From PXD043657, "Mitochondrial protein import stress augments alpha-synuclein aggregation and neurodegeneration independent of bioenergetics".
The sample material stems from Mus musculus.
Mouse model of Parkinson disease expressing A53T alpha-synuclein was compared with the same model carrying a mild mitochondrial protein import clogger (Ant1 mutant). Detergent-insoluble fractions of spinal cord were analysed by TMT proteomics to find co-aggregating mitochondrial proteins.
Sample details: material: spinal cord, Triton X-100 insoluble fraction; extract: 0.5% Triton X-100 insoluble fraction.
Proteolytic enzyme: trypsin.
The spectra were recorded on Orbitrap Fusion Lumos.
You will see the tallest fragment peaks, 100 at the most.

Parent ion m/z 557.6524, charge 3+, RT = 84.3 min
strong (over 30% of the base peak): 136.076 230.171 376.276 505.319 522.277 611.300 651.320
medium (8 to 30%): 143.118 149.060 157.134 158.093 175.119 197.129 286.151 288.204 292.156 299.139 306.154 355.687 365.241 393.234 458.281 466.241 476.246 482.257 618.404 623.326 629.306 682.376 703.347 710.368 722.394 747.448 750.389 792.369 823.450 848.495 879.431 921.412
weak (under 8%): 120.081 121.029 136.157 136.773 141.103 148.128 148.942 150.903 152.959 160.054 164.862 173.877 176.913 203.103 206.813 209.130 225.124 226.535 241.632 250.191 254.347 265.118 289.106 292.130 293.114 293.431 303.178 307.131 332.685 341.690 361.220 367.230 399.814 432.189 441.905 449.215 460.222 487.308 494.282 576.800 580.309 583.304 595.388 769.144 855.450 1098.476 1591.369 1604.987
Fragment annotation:
376.276	y_1 +K(tmt)
505.319	y_2 +E
618.404	y_3 +L
747.448	y_4 +E
848.495	y_5 +T
367.230	b_1 +(tmt)-H
482.257	b_2 +D
241.632	b_2^2
611.300	b_3 +E
306.154	b_3^2
710.368	b_4 +V
355.687	b_4^2
823.450	b_5 +L
487.308	y_2-H2O
583.304	a_3
682.376	a_4
230.171	intact tag
Ranked matches: {"(tmt)-HDEVLTELEK(tmt)": "99%"}
Elemental formula: C68[13C]8H125N15[15N]2O24
Theoretical neutral mass: 1669.9292 Da
Precursor error: +3.7 ppm
Matched intensity: 29%
From protein: FERM, ARHGEF and pleckstrin domain-containing protein 2 (Farp2, Q91VS8)
Position in protein: 643-652
Protein's organism: Mus musculus
Neutral mass: 1669.935 Da
Residues whose order the peaks leave open: none
Another precursor seems to contribute: (tmt)-YEEVEYYYQR (3+, m/z 557.60): y_1 175.119, y_2 303.178, y_3 466.241, b_2 522.277, y_4 629.306, b_3 651.320, b_4 750.389, y_5 792.369, b_5 879.431, y_6 921.412